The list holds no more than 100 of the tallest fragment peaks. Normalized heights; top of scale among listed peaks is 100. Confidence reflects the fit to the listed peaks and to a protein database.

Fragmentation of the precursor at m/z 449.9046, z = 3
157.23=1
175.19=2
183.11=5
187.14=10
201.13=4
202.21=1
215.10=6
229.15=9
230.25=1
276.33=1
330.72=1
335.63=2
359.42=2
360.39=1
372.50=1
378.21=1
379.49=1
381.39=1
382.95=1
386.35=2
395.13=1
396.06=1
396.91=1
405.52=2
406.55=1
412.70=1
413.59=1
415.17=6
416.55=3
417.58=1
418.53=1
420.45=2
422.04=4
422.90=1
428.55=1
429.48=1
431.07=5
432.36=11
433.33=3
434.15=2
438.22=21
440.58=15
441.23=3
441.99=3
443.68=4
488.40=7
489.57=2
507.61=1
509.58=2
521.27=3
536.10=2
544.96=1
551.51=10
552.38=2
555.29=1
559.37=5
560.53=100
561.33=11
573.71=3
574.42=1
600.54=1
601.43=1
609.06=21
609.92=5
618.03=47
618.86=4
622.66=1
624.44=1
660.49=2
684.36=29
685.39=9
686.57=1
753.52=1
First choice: LDSEKDTAEVLK (confidence 99%)
Formula: C57H98N14O23
Calculated monoisotopic mass: 1346.6929 Da
Mass error: -0.7 ppm
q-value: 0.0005
Explained peaks:
201.13	a2
229.15	b2
359.42	y3
488.40	y4
489.57	y4 iso1
551.51	y10-18^2
559.37	y5
560.53	y10^2
609.06	y11-18^2
618.03	y11^2

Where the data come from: The study's record names Bathymodiolus thermophilus and Bathymodiolus azoricus. Sample conditions: material: gill tissue. Protein cleavage by trypsin. Fragment m/z values are accurate only to about 0.5.